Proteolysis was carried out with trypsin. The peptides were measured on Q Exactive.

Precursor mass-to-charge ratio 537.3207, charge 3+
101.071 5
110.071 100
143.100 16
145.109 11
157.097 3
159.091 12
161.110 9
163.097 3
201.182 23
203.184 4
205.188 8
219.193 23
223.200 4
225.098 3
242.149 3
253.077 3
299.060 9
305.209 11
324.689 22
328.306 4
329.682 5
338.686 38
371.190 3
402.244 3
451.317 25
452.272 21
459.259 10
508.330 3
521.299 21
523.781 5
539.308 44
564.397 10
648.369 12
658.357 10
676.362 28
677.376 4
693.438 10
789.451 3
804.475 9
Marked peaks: 110.071 = H immonium, 539.308 = b2, 338.686 = b3++, 676.362 = b3, 451.317 = y1, 452.272 = b1, 521.299 = b2-H2O, 648.369 = a3, 305.209 = cleaved tag, 564.397 = y2, 693.438 = y3, 658.357 = b3-H2O, 459.259 = b5++, 804.475 = y4-NH3, 329.682 = b3-H2O++, 101.071 = Q immonium, 523.781 = b6++, 225.098 = int(SH), 789.451 = b4, 371.190 = int(IQE), 402.244 = y4-H2O++, 242.149 = int(IQ)
Leading candidate: [iTRAQ8plex]-FSHIQELK[iTRAQ8plex] (0.99)
Elemental formula: C60[13C]14H120N18[15N]2O19
Theoretical neutral mass: 1608.9449 Da
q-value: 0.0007
Species: Ctenopharyngodon idella
Precursor neutral mass: 1608.940 Da
Order not fixed by the main ion series: none